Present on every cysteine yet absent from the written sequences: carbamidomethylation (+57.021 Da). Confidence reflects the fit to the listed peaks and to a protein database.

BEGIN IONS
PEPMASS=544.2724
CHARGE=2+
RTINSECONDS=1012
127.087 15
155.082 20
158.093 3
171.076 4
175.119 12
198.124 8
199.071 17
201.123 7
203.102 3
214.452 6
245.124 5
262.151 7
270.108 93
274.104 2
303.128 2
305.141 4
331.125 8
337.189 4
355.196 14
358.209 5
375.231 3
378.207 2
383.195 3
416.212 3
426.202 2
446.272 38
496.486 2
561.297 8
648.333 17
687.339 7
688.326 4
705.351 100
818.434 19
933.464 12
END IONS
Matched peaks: 175.12 [y1]; 262.15 [y2]; 375.23 [y3]; 446.27 [y4]; 561.30 [y5]; 648.33 [y6]; 705.35 [y7]; 818.43 [y8]; 933.46 [y9]; 155.08 [b2]; 270.11 [b3]; 383.20 [b4]; 158.09 [y1-NH3]; 245.12 [y2-NH3]; 358.21 [y3-NH3]; 687.34 [y7-H2O]; 688.33 [y7-NH3]; 127.09 [a2]; 355.20 [a4]; 201.12 [int(LS)]; 274.10 [int(SDA)]; 331.13 [int(GSDA)]
Assignment: [+26.0157]-AGDIGSDALSR - fairly high, 85%
Modifications: an acetaldehyde adduct on the N-terminus
Monoisotopic mass: 1086.5306 Da
Share of listed intensity explained: 88%
Measured neutral mass: 1086.530 Da
Stretches of unproven order: A1-G2

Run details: Species listed for the study: Gasterosteus aculeatus and Schistocephalus solidus. Body cavity and worm surface washes in PBS with protease inhibitors, lyophilised, concentrated on YM-10 filters, reduced/alkylated (TCEP, chloroacetamide), trypsin digested; C18 nanoLC 90 min gradient, Q Exactive HF-X positive mode DDA. Sample details: setting: wild-caught, freshwater lake. Digestion of the proteins employed trypsin. The experiment used Q Exactive HF-X as its mass spectrometer.